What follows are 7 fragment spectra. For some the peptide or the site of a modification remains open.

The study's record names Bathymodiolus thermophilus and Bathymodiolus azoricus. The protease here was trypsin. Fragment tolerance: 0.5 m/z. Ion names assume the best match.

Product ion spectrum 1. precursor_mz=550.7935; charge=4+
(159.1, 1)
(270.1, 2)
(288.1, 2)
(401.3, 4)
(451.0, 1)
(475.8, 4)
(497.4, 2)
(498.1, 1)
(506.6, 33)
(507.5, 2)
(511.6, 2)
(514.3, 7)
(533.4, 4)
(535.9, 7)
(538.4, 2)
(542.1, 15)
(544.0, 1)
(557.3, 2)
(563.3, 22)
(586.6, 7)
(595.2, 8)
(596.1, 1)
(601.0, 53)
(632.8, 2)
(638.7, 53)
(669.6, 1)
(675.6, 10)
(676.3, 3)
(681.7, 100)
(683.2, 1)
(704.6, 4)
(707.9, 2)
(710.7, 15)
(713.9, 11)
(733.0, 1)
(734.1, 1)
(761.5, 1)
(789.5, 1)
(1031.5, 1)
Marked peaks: y9++ at 506.6; y13+++ at 475.8; y15+++ +FD at 563.3; y16+++ +L at 601.0; y17+++ +I at 638.7; y18+++ +E at 681.7; y19+++ +S at 710.7; b4 at 401.3; b3-H2O at 270.1; y12-H2O++ or y18-H2O+++ at 675.6
Likeliest peptide: ASEILFDGIKDIHTEAAIEK
Estimated confidence: 90%

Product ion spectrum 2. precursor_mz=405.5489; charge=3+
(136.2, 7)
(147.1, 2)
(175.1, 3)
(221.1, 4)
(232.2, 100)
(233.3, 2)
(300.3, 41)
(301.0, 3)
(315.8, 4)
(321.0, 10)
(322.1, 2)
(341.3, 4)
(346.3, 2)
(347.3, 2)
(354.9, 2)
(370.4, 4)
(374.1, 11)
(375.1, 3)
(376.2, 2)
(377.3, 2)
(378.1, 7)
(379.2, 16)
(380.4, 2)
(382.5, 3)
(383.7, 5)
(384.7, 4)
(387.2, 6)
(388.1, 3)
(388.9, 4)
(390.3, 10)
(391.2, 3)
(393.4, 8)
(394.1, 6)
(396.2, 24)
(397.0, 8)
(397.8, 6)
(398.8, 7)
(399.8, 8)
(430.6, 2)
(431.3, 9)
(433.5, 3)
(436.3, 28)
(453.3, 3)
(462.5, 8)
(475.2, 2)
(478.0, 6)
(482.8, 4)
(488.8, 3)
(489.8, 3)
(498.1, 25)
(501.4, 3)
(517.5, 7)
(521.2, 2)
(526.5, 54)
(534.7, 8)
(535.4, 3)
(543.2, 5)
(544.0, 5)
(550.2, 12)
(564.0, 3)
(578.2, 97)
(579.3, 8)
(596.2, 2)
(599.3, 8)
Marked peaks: y8++ at 498.1; y9++ +G at 526.5
Likeliest peptide: YGAEIFHHLK
Estimated confidence: 99%

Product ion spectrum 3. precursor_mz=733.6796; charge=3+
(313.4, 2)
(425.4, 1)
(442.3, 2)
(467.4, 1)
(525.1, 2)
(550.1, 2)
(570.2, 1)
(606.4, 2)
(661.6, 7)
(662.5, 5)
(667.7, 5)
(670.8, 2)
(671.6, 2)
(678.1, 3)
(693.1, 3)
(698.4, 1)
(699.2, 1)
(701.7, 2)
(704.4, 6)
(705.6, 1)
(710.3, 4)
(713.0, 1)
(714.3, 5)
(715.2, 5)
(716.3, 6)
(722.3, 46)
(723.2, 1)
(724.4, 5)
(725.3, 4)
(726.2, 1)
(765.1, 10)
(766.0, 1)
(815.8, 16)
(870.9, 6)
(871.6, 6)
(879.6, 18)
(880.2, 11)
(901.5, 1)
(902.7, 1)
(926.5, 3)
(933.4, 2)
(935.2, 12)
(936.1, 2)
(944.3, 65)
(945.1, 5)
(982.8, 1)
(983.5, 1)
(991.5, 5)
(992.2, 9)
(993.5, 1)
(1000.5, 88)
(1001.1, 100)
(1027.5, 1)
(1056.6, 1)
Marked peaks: y9++ at 606.4; y10++ +E at 670.8; y11++ +S at 714.3; y12++ +T at 765.1; y13++ +T at 815.8; y14++ +Q at 879.6; y15++ +E at 944.3; y16++ +L at 1000.5; y15-H2O++ at 935.2; y16-H2O++ at 991.5
Likeliest peptide: AQLEQTTSEYDMEKLQER
Estimated confidence: 99%

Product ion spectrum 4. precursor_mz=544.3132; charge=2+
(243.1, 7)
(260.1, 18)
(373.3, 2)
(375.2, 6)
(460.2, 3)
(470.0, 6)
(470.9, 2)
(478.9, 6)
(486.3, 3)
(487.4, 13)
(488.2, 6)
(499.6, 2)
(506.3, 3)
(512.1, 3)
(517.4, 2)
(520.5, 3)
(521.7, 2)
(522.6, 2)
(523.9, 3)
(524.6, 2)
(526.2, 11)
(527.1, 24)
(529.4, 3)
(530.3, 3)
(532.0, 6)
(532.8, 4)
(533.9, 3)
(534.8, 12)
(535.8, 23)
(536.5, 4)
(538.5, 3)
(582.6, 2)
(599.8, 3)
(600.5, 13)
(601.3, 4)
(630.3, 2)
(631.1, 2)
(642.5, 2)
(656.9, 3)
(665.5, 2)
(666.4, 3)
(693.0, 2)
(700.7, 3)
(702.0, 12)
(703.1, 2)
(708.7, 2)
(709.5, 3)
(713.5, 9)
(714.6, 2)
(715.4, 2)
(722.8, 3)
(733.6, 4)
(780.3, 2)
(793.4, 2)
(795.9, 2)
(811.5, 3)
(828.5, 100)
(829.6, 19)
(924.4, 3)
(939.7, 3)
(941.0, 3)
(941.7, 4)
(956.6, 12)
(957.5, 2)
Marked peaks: y3 +ILK at 373.3; y4 +N at 487.4; y5 +L at 600.5; y6 +L at 713.5; y7 +D at 828.5; y8 +Q at 956.6; b2 +MQ at 260.1; b3 +D at 375.2; b4 +L at 488.2; b6 +LN at 715.4; b8 +IL at 941.7; b2-NH3 at 243.1; a4 at 460.2; y6 isotope at 714.6; y7 isotope at 829.6; y8 isotope at 957.5
Likeliest peptide: MQDLLNILK
Estimated confidence: 99%

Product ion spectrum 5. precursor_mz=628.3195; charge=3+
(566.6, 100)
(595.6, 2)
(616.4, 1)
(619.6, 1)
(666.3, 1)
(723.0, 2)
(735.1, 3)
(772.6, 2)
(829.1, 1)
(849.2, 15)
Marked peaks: y14++ at 735.1; y16++ +PM at 849.2; y16+++ at 566.6; y17+++ +S at 595.6
Likeliest peptide: VSPMGNPAMPMKLPMGPK
Estimated confidence: 60%

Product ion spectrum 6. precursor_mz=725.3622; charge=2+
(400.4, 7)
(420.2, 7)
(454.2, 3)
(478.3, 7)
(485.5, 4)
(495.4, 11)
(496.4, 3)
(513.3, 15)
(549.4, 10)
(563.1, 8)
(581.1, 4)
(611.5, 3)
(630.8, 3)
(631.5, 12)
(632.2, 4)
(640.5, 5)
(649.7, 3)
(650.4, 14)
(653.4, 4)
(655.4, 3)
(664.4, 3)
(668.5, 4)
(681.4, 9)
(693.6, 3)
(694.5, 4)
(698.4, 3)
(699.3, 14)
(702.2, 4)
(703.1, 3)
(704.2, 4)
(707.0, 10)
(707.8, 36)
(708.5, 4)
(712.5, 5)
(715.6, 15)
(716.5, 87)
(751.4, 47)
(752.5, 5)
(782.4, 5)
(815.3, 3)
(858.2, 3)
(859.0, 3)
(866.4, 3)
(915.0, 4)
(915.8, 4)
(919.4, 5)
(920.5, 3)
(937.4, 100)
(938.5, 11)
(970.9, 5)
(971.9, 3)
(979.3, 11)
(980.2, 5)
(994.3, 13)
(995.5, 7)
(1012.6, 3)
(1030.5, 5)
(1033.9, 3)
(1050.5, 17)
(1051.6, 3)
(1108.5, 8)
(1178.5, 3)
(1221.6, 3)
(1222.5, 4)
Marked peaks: y3 +NMR at 420.2; y4 +E at 549.4; y5 +T at 650.4; y6 +T at 751.4; y7 +W at 937.4; y8 +I at 1050.5; y9 +Q at 1178.5; b4 at 400.4; b5 +I at 513.3; b6 +W at 699.3; b9 +TTE at 1030.5; y7-H2O at 919.4; y10-H2O++ at 631.5; b5-H2O at 495.4; b6-H2O at 681.4; b7-H2O at 782.4; b9-H2O at 1012.6; precursor-H2O++ at 716.5; y6 isotope at 752.5; y7-H2O isotope at 920.5; y7 isotope at 938.5; y8 isotope at 1051.6
Likeliest peptide: IGTQIWTTENMR
Estimated confidence: 99%

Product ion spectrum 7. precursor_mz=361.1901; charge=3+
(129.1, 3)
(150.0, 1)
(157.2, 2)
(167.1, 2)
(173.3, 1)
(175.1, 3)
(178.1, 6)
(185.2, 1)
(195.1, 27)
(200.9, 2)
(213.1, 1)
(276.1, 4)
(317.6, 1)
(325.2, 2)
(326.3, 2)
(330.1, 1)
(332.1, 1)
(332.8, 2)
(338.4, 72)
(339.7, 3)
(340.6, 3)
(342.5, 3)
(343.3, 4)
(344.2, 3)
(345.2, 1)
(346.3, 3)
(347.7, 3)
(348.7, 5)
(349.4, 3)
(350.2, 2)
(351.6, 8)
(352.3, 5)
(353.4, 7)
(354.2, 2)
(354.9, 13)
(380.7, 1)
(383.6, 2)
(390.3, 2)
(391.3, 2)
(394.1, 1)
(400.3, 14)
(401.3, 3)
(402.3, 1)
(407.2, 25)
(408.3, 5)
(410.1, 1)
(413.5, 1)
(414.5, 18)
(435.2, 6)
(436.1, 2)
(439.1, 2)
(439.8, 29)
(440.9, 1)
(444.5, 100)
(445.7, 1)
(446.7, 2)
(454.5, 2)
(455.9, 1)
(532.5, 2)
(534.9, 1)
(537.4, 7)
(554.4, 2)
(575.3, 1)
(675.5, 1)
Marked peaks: y1 +R at 175.1; y3 +PQ at 400.3; y5++ +FK at 338.4; y7++ +PD at 444.5; b2 +GH at 195.1; b4 +PD at 407.2; b5 +F at 554.4; y3 isotope at 401.3; b4 isotope at 408.3
Likeliest peptide: GHPDFKPQR
Estimated confidence: 95%